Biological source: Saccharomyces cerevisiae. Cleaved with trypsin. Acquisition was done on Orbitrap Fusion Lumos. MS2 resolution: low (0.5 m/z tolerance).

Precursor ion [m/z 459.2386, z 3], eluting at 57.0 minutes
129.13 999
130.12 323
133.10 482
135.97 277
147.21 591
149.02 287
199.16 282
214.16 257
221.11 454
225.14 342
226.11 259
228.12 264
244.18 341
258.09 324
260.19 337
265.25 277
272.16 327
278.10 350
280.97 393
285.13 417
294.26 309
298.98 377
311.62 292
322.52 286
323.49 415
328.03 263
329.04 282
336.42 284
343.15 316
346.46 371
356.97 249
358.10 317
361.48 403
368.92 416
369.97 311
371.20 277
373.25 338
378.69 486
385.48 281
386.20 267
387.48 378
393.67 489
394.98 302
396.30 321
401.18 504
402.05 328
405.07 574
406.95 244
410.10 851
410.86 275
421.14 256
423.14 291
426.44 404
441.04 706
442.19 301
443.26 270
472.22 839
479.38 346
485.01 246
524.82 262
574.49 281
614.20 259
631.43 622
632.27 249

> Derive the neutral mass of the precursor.
First m/z − 1.00728, then × 3: 1374.694 Da.

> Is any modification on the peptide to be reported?
Yes, record carbamidomethylation on C6.

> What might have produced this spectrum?
KVEDIC[Carbamidomethyl]NEQIK
Probability: 98%

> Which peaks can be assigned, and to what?
b4 at 472.22 | y5 at 631.43 | y1 at 147.21 | b6 2+ at 373.25 | y2 at 260.19 | y6 2+ at 396.30 | b2 at 228.12 | y5 isotope at 632.27

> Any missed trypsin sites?
The chain stayed uncut after K1, which makes 1.

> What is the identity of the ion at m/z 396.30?
The signal at m/z 396.30 corresponds to y6 2+, namely the last 6 residues (CNEQIK), charge 2+.